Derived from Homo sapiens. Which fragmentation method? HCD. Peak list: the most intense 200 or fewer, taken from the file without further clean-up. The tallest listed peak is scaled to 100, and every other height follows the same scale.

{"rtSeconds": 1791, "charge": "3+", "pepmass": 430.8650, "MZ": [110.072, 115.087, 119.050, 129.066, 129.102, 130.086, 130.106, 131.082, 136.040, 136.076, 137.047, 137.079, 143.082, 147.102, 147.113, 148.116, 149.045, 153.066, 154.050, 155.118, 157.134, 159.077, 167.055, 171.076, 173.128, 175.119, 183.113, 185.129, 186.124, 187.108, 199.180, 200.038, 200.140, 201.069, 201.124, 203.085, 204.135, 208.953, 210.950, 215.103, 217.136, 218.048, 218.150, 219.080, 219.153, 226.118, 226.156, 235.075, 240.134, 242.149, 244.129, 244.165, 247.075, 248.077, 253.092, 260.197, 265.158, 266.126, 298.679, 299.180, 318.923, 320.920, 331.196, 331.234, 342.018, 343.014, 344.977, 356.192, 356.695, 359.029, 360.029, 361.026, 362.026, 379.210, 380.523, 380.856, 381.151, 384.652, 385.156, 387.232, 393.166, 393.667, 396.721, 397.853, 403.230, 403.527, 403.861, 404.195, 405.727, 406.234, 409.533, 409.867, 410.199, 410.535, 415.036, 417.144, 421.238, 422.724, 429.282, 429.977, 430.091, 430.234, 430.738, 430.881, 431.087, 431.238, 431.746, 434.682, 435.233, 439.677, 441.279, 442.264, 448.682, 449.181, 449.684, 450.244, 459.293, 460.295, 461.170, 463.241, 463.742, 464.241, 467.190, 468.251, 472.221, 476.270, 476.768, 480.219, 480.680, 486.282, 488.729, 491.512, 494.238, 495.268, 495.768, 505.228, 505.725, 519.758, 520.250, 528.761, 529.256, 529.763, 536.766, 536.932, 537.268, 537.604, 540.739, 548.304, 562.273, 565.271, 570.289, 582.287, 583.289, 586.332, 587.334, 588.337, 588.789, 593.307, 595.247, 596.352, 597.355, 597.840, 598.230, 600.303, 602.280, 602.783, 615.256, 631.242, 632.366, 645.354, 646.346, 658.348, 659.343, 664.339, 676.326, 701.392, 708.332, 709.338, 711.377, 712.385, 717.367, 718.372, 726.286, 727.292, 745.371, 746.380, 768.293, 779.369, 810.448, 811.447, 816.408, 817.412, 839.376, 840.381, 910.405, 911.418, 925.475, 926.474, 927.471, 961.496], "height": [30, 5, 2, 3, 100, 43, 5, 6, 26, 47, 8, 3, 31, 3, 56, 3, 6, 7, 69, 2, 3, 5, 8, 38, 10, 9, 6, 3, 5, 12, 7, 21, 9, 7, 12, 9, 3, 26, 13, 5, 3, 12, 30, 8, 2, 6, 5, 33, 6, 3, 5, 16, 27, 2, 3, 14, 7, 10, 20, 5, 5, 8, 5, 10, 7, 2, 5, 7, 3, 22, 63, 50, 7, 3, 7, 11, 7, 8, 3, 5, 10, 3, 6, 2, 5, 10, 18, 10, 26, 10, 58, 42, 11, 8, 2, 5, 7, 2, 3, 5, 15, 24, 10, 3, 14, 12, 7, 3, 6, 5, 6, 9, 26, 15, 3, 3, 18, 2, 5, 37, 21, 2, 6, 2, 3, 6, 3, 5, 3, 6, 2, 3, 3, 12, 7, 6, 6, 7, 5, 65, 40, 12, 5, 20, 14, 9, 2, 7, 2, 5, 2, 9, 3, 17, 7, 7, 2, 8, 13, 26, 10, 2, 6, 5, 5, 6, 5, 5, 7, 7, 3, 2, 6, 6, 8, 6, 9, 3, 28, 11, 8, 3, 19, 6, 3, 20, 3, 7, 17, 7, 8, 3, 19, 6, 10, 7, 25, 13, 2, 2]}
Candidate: SM(ox)MDVDHQIAK [98%]
PTMs: oxidation on M2
Elemental formula: C52H87N15O19S2
Monoisotopic mass: 1289.5744 Da
Precursor mass error: -1.0 ppm
Protein match: T-complex protein 1 subunit epsilon (CCT5, P48643)
Species: Homo sapiens
Explained peaks: imm H 110.072, y1-H2O 129.102, y1-NH3 130.086, y1-H2O+i 130.106, y1 147.113, y1+i 148.116, b2-CH4SO 171.076, y2-H2O 200.140, y2-NH3 201.124, y2 218.150, y2+i 219.153, b2 235.075, y5^2 298.679, y5^2+i 299.180, y3 331.234, y6^2 356.192, y6^2+i 356.695, int(HQI) 379.210, int(DHQ) 381.151, y7-H2O^2 396.721, y7^2 405.727, p-CH4SO^3 409.533, p-CH4SO^3+i 409.867, p-CH4SO^3+2i 410.199, p-CH4SO^3+3i 410.535, b4-CH4SO 417.144, y4-H2O 441.279, y4-NH3 442.264, int(HQIA) 450.244, y4 459.293, y4+i 460.295, int(MDVD) 461.170, y8^2 463.241, y8^2+i 463.742, y8^2+2i 464.241, int(DVDH) 467.190, int(VDHQ) 480.219, b8^2 480.680, int(DHQI) 494.238, y9-H2O^2 519.758, y9-NH3^2 520.250, y9^2 528.761, y5 596.352, y5+i 597.355, y10^2 602.280, y10^2+i 602.783, b6-CH4SO 631.242, y6 711.377, y6+i 712.385, b7-CH4SO 768.293, y7 810.448, y7+i 811.447, y8 925.475, y8+i 926.474, y8+2i 927.471